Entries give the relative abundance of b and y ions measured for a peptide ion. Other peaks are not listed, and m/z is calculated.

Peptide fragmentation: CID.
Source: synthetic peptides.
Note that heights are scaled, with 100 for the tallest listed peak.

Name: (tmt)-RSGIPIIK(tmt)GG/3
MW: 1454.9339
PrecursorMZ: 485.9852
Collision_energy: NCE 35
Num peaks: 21
193.6393 4 b1^2
237.1553 6 b2^2
265.6660 14 b3^2
302.2050 2 y4^2
322.2081 18 b4^2
370.7345 94 b5^2
386.2713 14 b1
407.2734 37 y6^2
427.2765 100 b6^2
463.8155 4 y7^2
473.3033 4 b2
490.3187 31 y3
492.3262 4 y8^2
530.3248 6 b3
603.4027 92 y4
643.4089 41 b4
662.4474 10 b8^2
716.4868 14 y5
813.5396 24 y6
853.5457 24 b6
966.6298 2 b7

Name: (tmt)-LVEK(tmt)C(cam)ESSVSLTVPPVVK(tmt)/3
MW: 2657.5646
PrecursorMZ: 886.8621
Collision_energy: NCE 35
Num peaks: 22
376.2757 2 y1
384.7627 12 y5^2
475.3441 4 y2
571.3653 1 b3
574.4125 1 y3
609.3519 2 b6^2
652.8679 2 b7^2
671.4653 5 y4
696.3839 5 b8^2
745.9181 11 b9^2
768.5181 100 y5
789.4341 12 b10^2
845.9761 13 b11^2
865.9816 1 y14^2
867.5865 6 y6
896.4999 22 b12^2
946.0342 42 b13^2
968.6342 5 y7
994.5605 2 b14^2
1081.7183 1 y8
1168.7502 2 y9
1891.0610 4 b13

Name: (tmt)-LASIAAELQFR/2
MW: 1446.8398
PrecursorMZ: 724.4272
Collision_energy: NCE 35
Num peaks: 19
322.1874 6 y2
343.2543 59 b1
414.2914 38 b2
450.2459 6 y3
501.3234 50 b3
563.3300 85 y4
614.4075 41 b4
685.4446 56 b5
692.3726 18 y5
756.4817 41 b6
763.4097 26 y6
834.4468 56 y7
885.5243 100 b7
947.5309 21 y8
998.6083 24 b8
1034.5629 53 y9
1105.6000 82 y10
1126.6670 21 b9
1273.7354 12 b10

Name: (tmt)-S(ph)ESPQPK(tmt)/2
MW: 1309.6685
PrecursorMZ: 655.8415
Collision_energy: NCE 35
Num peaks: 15
349.7236 3 y4^2
376.2757 17 y1
393.2396 5 y5^2
397.1686 13 b1
457.7609 2 y6^2
473.3285 100 y2
526.2112 17 b2
601.3871 12 y3
613.2432 40 b3
698.4398 90 y4
710.2960 6 b4
785.4719 35 y5
838.3546 44 b5
914.5145 20 y6
935.4073 2 b6

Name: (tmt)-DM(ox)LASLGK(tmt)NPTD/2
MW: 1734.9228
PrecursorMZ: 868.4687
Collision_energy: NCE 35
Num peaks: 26
332.1452 3 y3
345.1971 35 b1
446.1881 3 y4
487.2794 1 y7^2
492.2325 7 b2
530.7955 2 y8^2
605.3166 9 b3
622.8560 4 y10^2
645.8782 15 b8^2
676.3537 14 b4
696.3737 2 y11^2
702.8997 100 b9^2
751.4261 3 b10^2
763.3857 9 b5
801.9499 37 b11^2
803.4460 11 y5
860.4675 27 y6
876.4698 3 b6
933.4913 4 b7
973.5516 15 y7
1060.5836 34 y8
1131.6207 18 y9
1244.7048 8 y10
1290.7491 3 b8
1391.7402 12 y11
1404.7921 3 b9

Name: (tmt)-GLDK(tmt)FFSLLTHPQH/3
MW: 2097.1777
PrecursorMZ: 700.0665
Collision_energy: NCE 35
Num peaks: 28
381.1881 35 y3
400.2757 2 b2
423.2350 1 y7^2
436.7839 2 b4^2
510.3181 7 b5^2
515.3027 26 b3
518.2470 2 y4
583.8524 14 b6^2
613.8195 5 y10^2
619.2947 6 y5
627.3683 19 b7^2
683.9104 21 b8^2
732.3787 2 y6
740.4524 60 b9^2
790.9763 95 b10^2
792.4484 28 y11^2
845.4628 52 y7
849.9619 5 y12^2
859.5057 100 b11^2
906.5039 2 y13^2
908.0321 2 b12^2
932.4948 2 y8
972.0614 40 b13^2
1079.5632 1 y9
1226.6317 1 y10
1366.8135 1 b8
1479.8976 2 b9
1580.9452 4 b10

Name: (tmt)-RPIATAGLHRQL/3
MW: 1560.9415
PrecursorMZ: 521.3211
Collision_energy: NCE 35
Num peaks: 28
193.6393 1 b1^2
242.1657 2 b2^2
277.1639 5 y4^2
298.7077 1 b3^2
333.7059 1 y5^2
334.2263 3 b4^2
362.2166 5 y6^2
384.7501 5 b5^2
386.2713 2 b1
397.7352 3 y7^2
416.2616 5 y3
420.2687 11 b6^2
448.2591 9 y8^2
483.3241 3 b2
483.7776 100 y9^2
505.3214 18 b8^2
553.3205 10 y4
573.8509 10 b9^2
588.8460 1 y11^2
651.9014 4 b10^2
666.4045 5 y5
667.4453 3 b4
715.9307 1 b11^2
723.4260 8 y6
794.4631 4 y7
895.5108 3 y8
896.5515 3 b7
1009.6356 2 b8

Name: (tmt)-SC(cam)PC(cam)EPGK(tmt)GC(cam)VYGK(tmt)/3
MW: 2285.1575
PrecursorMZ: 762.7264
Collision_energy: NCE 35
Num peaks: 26
317.2022 5 b1
376.2757 3 y1
433.2972 8 y2
477.2329 12 b2
596.3605 16 y3
635.3731 5 y7^2
663.8839 2 y8^2
687.8491 13 b8^2
695.4290 6 y4
712.4102 100 y9^2
716.3599 5 b9^2
734.3163 6 b4
776.9315 4 y10^2
796.3752 15 b10^2
845.9094 8 b11^2
855.4596 4 y5
856.9468 3 y11^2
863.3589 34 b5
905.4732 49 y12^2
912.4811 16 y6
927.4411 9 b12^2
955.9518 2 b13^2
985.4885 16 y13^2
1017.4331 2 b7
1269.7389 3 y7
1423.8132 4 y9

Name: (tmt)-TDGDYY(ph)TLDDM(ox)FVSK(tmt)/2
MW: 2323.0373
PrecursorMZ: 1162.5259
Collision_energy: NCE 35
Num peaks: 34
331.2179 3 b1
376.2757 22 y1
446.2448 86 b2
463.3078 33 y2
503.2663 5 b3
543.7706 2 y7^2
562.3762 20 y3
600.3126 10 y8^2
618.2932 100 b4
709.4446 16 y4
772.3513 1 y10^2
781.3566 13 b5
853.8829 2 y11^2
856.4800 56 y5
939.9072 2 y13^2
971.5070 74 y6
997.4206 7 y14^2
1024.3862 21 b6
1086.5339 29 y7
1125.4340 12 b7
1199.6179 14 y8
1238.5179 15 b8
1300.6656 16 y9
1353.5449 86 b9
1468.5719 94 b10
1543.6953 11 y10
1615.6073 6 b11
1706.7587 43 y11
1762.6757 7 b12
1821.7855 4 y12
1861.7441 27 b13
1878.8070 50 y13
1948.7761 11 b14
1993.8340 3 y14

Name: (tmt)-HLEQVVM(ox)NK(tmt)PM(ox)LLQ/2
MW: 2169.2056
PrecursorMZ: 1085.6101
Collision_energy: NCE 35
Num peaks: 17
367.2291 7 b1
480.3132 7 b2
609.3558 14 b3
617.3327 14 y5
737.4144 14 b4
777.4473 28 b9^2
836.4828 24 b5
899.4914 10 b11^2
935.5512 21 b6
956.0334 28 b12^2
974.5906 10 y6
1012.5755 100 b13^2
1196.6295 7 b8
1235.6689 7 y8
1334.7373 7 y9
1553.8875 28 b9
1561.8644 3 y11